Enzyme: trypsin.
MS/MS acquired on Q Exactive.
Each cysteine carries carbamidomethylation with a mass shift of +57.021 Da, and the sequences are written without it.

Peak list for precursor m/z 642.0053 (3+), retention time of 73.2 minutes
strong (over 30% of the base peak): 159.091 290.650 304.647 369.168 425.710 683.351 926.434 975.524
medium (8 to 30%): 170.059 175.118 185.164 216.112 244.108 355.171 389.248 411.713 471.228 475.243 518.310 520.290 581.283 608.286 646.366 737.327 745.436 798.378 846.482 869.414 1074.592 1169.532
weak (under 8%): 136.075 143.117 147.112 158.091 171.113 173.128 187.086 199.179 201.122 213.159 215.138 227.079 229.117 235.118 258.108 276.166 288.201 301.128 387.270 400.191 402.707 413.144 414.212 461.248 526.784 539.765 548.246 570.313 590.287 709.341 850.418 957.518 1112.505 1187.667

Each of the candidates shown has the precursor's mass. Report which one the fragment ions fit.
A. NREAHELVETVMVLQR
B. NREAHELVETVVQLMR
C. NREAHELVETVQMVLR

C, that is, NREAHELVETVQMVLR.

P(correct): 0.99
Assignments:
| m/z | ion |
|---|---|
| 158.09 | y1-NH3 |
| 173.13 | TV-CO internal |
| 175.12 | y1 |
| 185.16 | LV-CO internal |
| 201.12 | TV internal |
| 213.16 | LV internal |
| 229.12 | VE internal |
| 288.20 | y2 |
| 304.65 | b5++ |
| 369.17 | b6++ |
| 387.27 | y3 |
| 400.19 | b3 |
| 425.71 | b7++ |
| 471.23 | b4 |
| 475.24 | b8++ |
| 518.31 | y4 |
| 539.77 | b9++ |
| 581.28 | b10-H2O++ |
| 590.29 | b10++ |
| 608.29 | b5 |
| 646.37 | y5 |
| 737.33 | b6 |
| 745.44 | y6 |
| 846.48 | y7 |
| 850.42 | b7 |
| 957.52 | y8-H2O |
| 975.52 | y8 |
| 1074.59 | y9 |
| 1187.67 | y10 |
Another precursor seems to contribute: LGWGADYMLTR/2 at m/z 641.81, with b2 171.11, y2 276.17, y3 389.25, b4 414.21, y4 520.29, y5 683.35, y6 798.38, y7 869.41, y8 926.43, y10 1169.53